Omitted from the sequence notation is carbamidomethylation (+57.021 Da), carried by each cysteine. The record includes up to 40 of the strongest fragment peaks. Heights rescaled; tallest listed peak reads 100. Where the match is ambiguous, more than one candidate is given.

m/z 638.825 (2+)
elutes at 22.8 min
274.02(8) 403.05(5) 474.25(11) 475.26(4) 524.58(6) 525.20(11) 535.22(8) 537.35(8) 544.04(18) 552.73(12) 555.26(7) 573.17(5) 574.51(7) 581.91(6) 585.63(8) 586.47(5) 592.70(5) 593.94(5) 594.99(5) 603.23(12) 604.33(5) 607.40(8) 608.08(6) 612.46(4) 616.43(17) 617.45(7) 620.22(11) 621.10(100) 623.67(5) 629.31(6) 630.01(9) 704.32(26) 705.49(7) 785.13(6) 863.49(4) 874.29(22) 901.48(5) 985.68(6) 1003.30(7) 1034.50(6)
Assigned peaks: 474.25 = y4; 603.23 = y5; 704.32 = y6; 552.73 = y10++; 573.17 = b6; 555.26 = b6-H2O; 785.13 = b8-H2O; 274.02 = b3 or y2; 874.29 = y8 or b9; 630.01 = parent-H2O++; 475.26 = y4 M+1; 604.33 = y5 M+1; 705.49 = y6 M+1
Match: ATTEGLTEAEVR
ID confidence: 99%
Runners-up: none close
Modified residues: none; Chemical formula: C52H89N15O22; Intensity explained: 32%; Backbone bonds with an ion: 4 of 11; Neutral mass: 1275.635 Da; Order taken from the database: A1-T2, T3-L6, A9-R12

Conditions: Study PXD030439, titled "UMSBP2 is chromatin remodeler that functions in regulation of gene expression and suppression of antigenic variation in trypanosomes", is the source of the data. The sample derives from Trypanosoma brucei. Sample conditions: material: cell lysate; treatment: affinity pull-down with TbUMSBP2 bait; extract: high-salt eluate, SDS-PAGE gel band, tryptic digest. The peptides come from proteins digested with trypsin. Instrument used: LTQ Orbitrap. Fragmentation used: CID. Fragment tolerance: 0.5 m/z.